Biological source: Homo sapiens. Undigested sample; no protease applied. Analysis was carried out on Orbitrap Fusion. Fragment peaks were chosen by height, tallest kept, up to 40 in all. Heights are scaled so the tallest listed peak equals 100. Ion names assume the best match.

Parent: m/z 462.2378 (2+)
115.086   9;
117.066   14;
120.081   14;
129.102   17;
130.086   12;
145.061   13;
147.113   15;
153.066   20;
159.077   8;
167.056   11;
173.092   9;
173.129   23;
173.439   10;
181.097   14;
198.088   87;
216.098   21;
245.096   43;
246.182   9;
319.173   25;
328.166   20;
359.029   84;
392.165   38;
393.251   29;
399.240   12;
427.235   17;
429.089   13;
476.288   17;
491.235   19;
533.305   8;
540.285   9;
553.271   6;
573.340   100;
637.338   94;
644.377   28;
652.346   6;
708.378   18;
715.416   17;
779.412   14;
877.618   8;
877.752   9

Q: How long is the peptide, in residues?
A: Its length is 9 residues.

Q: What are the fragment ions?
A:
573.340  y5-CH4SO
637.338  y5
198.088  b3-H2O
392.165  PM[+15.9949]F internal
393.251  y3
644.377  y6-CH4SO
319.173  y5 2+
216.098  b3
491.235  PM[+15.9949]FV internal
708.378  y6
715.416  y7-CH4SO
129.102  y1-H2O
476.288  y4-CH4SO
147.113  y1
117.066  a2
779.412  y7
120.081  F immonium
145.061  b2
130.086  y1-NH3
246.182  y2
540.285  y4

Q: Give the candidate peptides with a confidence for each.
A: GSAAPM[+15.9949]FVK (secure)

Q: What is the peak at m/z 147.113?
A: m/z 147.113 is labelled y1, which refers to the last residue (K), charge 1+.

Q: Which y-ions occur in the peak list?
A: y1, y2, y3, y4, y5, y6 and y7.

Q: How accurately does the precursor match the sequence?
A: The calculated value is m/z 462.2364, and the resulting error is +3.0 ppm.